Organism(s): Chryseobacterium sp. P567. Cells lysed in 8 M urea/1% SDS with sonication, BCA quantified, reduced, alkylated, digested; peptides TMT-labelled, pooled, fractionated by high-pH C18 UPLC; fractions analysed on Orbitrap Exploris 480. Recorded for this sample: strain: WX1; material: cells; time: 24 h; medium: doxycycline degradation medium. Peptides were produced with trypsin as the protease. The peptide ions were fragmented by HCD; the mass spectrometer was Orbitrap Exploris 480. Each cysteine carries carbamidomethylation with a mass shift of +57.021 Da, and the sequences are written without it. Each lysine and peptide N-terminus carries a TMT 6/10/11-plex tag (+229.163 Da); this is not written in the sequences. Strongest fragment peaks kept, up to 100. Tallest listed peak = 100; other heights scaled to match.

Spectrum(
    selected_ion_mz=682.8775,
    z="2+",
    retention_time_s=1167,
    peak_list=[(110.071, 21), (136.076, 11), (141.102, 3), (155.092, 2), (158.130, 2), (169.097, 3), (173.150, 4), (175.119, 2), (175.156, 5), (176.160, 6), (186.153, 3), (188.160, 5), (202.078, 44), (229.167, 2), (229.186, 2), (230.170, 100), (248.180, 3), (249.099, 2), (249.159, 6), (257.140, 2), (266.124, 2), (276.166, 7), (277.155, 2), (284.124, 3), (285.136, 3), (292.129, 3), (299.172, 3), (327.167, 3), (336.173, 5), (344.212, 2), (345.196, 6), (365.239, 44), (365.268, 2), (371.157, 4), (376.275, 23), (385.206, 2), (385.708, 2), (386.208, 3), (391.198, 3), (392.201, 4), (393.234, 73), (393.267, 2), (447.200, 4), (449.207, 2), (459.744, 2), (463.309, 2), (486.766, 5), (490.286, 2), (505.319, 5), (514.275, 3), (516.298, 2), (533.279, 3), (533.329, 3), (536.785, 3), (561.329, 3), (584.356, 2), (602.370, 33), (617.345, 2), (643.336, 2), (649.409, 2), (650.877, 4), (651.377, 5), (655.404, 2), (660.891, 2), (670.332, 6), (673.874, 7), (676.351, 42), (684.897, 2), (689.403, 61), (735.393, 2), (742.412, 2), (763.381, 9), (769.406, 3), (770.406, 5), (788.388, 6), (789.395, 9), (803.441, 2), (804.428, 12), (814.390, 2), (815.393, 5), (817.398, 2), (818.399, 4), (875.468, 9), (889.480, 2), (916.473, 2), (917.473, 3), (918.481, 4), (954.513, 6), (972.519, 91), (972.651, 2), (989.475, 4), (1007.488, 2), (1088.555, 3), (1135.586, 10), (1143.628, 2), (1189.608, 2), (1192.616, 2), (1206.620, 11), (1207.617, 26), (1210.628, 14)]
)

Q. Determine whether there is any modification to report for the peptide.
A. Nope.

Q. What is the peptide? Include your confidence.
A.
  YPADSPEK (prob. 0.99)

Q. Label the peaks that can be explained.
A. 136.076 (imm(Y)) | 141.102 (int. PA-28) | 169.097 (int. PA) | 230.170 (whole tag) | 284.124 (int. PAD) | 365.239 (a1) | 371.157 (int. PADS) | 376.275 (y1) | 393.234 (b1) | 486.766 (y7^2+) | 490.286 (b2) | 505.319 (y2) | 533.329 (a3) | 561.329 (b3) | 584.356 (y3-18) | 602.370 (y3) | 673.874 (p-18^2+) | 676.351 (b4) | 689.403 (y4) | 763.381 (b5) | 804.428 (y5) | 875.468 (y6) | 954.513 (y7-18) | 972.519 (y7) | 989.475 (b7)
Probable second peptide in the scan: GGTATVSVSK, 2+, precursor 682.91. Ions: 344.212 (b2) | 463.309 (y2) | 516.298 (b4) | 617.345 (b5) | 649.409 (y4) | 803.441 (b7)